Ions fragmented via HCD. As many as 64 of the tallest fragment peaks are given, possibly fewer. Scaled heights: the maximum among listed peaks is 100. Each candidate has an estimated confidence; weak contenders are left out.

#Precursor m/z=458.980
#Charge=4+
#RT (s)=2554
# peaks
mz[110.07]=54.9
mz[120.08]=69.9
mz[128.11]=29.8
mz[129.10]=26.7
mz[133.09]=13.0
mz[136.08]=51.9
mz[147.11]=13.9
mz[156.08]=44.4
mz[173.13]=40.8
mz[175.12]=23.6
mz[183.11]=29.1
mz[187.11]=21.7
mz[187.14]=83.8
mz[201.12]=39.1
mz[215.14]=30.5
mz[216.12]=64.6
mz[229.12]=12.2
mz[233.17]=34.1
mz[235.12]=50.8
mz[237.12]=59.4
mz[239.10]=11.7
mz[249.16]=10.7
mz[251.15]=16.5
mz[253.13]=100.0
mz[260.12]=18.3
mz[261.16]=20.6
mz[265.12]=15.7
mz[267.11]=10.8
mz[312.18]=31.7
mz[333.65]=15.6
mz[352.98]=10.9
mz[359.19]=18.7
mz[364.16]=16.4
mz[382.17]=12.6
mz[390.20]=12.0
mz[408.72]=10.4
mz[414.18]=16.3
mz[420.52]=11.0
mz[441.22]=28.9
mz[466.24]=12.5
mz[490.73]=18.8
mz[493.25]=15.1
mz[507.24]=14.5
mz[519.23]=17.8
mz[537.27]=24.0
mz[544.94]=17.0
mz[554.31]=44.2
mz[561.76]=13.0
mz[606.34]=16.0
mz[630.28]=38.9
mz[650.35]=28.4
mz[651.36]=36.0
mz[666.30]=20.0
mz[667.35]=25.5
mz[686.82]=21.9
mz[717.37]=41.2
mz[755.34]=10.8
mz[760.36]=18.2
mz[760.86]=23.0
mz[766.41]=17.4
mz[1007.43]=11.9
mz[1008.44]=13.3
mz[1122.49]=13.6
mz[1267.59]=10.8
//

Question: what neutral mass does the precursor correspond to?
Neutral mass = 4 × (m/z − 1.00728) = 1831.891 Da.

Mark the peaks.
156.08  y1
253.13  y2
382.17  y3
519.23  y4
260.12  y4 2+
666.30  y5
333.65  y5 2+
1008.44  y8
1122.49  y9
561.76  y9 2+
630.28  y10 2+
420.52  y10 3+
686.82  y11 2+
760.36  y12 2+
507.24  y12 3+
544.94  y13 3+
201.12  b2
235.12  y2-H2O
364.16  y3-H2O
183.11  b2-H2O
717.37  b12-H2O 2+
173.13  a2
414.18  FHE internal
110.07  Imm-H
120.08  Imm-F
760.86  y12 2+ iso1

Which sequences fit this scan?
VTLFLHNNEVFHEPH
Confidence: probable
Could also be: -

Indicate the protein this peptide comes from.
Multifunctional procollagen lysine hydroxylase and glycosyltransferase LH3 (PLOD3, O60568), residues 328 to 342.

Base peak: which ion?
m/z: 253.13 | Ion: y2 | Description: the last 2 residues (PH), charge 1+

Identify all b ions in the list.
b2.

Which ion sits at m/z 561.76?
The peak at m/z 561.76 is assigned to y9 2+, which represents the last 9 residues (NNEVFHEPH), charge 2+.